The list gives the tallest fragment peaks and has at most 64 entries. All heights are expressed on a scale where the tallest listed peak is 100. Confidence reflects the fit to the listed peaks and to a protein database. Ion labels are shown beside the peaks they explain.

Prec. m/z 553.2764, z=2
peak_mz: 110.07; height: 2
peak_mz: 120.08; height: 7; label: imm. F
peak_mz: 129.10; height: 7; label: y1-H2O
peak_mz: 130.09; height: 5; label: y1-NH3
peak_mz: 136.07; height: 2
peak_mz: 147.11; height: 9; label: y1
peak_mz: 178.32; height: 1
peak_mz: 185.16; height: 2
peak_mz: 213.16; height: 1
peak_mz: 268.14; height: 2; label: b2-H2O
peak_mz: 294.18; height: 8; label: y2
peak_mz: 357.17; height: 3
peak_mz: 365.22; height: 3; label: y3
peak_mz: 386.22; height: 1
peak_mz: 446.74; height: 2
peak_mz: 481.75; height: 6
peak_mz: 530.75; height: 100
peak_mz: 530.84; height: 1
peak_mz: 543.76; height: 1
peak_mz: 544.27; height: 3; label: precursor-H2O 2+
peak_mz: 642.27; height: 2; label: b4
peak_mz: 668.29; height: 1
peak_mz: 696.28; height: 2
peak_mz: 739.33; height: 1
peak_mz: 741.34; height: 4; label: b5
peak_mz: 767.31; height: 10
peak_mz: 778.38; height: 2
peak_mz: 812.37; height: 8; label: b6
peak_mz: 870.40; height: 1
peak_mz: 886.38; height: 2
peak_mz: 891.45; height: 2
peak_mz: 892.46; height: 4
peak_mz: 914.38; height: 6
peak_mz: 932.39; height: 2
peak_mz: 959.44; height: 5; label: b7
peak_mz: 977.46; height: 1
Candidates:
  ERC[+125.0477]QVAFK, 0.95
Modified residues: N-ethylmaleimide on C3 | Molecular formula: C48H76N14O14S | Error: -0.3 ppm | Explained intensity: 28% | Bond coverage: 4 of 7 | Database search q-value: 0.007 | Precursor neutral mass: 1104.538 Da

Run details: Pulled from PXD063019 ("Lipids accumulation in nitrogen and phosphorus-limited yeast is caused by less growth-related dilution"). The study covers Yarrowia lipolytica and Rhodotorula toruloides. Experimental condition: strain: IFO0880; material: cells; method: label-free data-dependent acquisition, Orbitrap Fusion Lumos. The peptides result from digestion with trypsin. Fragment ions were generated by HCD.